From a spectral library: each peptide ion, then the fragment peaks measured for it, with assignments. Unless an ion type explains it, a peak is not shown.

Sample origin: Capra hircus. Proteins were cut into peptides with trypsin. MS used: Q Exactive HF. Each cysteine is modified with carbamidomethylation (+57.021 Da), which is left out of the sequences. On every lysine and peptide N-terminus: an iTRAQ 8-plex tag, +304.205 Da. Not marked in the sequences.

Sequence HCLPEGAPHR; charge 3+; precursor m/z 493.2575
133.043=100.00 <Imm-C(cam)>
110.071=91.85 <Imm-H>
442.267=80.96 <b1>
763.384=76.90 <y7>
221.637=53.81 <b1^2>
537.289=51.71 <y5>
301.652=49.56 <b2^2>
175.119=48.88 <y1>
414.271=28.30 <a1>
392.202=27.93 <y3-NH3>
235.118=25.54 <internal-PH>
666.329=23.56 <y6>
409.234=21.08 <y3>
305.210=18.98 <tag ion>
199.108=16.66 <internal-PE-CO>
602.299=12.18 <b2>
207.125=11.04 <internal-PH-CO>
295.151=10.56 <y2-NH3>
284.125=10.12 <internal-PEG>
227.103=10.00 <internal-PE>
746.361=7.93 <y7-NH3>
648.323=7.93 <y6-H2O>
Reliability: 0.99

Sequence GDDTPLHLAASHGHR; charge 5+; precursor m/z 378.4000
110.071=100.00 <Imm-H>
735.364=28.35 <y7>
175.119=21.90 <y1>
848.447=19.61 <y8>
369.199=17.55 <y3>
251.150=15.74 <internal-LH>
223.156=14.19 <internal-LH-CO>
183.149=11.15 <internal-PL-CO>
362.232=9.45 <b1>
593.291=6.98 <y5>
664.326=6.96 <y6>
329.174=6.46 <y9^3>
506.258=6.32 <y4>
195.088=6.03 <internal-HG>
348.205=5.84 <internal-PLH>
368.187=5.80 <y7^2>
253.633=5.62 <y4^2>
493.256=5.52 <y9^2>
189.087=5.18 <internal-DT-CO>
297.150=4.92 <y5^2>
211.145=4.36 <internal-PL>
352.171=3.98 <y3-NH3>
217.082=3.92 <internal-DT>
312.178=3.91 <y2>
305.210=3.77 <tag ion>
Reliability: 0.99